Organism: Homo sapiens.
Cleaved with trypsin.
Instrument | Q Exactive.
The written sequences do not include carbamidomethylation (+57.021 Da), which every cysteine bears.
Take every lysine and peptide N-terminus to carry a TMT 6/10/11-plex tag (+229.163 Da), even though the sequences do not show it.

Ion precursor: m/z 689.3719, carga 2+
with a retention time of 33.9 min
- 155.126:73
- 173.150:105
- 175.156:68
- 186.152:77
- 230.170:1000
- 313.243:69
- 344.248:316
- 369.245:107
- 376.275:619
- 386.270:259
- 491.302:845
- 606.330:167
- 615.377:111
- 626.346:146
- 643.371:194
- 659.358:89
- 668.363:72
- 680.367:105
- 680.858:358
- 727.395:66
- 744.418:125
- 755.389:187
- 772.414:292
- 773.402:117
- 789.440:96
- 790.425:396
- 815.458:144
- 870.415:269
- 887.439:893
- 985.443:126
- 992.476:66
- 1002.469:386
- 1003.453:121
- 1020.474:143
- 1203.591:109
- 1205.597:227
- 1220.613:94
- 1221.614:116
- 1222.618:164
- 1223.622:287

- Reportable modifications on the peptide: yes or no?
  Yes, modified as follows: deamidation on N5.

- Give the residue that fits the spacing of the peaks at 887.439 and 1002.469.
  That is a gap of 115.030, so it matches aspartate (D) (residue mass 115.027).

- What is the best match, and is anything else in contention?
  {"RQEEN(+0.98)DK": "firm"}

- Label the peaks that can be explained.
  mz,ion
376.275,y1
491.302,y2
606.330,y3
992.476,y6
386.270,b1
643.371,b3
772.414,b4
887.439,b5
1002.469,b6
626.346,b3-NH3
755.389,b4-NH3
870.415,b5-NH3
985.443,b6-NH3
615.377,a3
744.418,a4
680.367,parent-H2O^2
680.858,parent-NH3^2
230.170,cleaved tag

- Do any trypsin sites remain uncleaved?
  missed=1; after R1.

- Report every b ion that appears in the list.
  b1, b3, b4, b5 and b6.